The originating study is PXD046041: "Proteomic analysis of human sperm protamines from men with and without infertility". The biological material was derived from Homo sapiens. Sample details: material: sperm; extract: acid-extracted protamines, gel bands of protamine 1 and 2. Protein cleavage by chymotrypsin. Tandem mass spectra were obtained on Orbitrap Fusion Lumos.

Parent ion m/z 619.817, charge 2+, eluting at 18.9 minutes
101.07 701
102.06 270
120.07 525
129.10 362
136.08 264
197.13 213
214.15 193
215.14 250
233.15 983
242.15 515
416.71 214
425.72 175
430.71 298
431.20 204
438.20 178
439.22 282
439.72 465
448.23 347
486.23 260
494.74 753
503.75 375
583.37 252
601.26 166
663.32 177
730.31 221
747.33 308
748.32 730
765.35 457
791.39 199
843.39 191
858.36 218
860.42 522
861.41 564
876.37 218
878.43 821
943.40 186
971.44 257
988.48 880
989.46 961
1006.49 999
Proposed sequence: QSKYEELQIT
Reliability: fairly high
Competing matches: none in contention
Mods: none
Formula: C54H87N13O20
Intensity explained: 75%
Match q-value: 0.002
Peptide ends: one end was not made by the enzyme
Marked peaks:
101.07 701 a1
102.06 270 y1-18
120.07 525 y1
129.10 362 ?
136.08 264 immonium Y
197.13 213 ?
214.15 193 LQ-28 internal
215.14 250 y2-18
233.15 983 y2
242.15 515 LQ internal
416.71 214 ?
425.72 175 ?
430.71 298 b7-18^2
431.20 204 b7-17^2
438.20 178 ?
439.22 282 ?
439.72 465 b7^2
448.23 347 ?
486.23 260 ?
494.74 753 b8-18^2
503.75 375 b8^2
583.37 252 ?
601.26 166 ?
663.32 177 ?
730.31 221 ?
747.33 308 b6-18
748.32 730 b6-17
765.35 457 b6
791.39 199 ?
843.39 191 ?
858.36 218 ?
860.42 522 b7-18
861.41 564 b7-17
876.37 218 ?
878.43 821 b7
943.40 186 ?
971.44 257 ?
988.48 880 b8-18
989.46 961 b8-17
1006.49 999 b8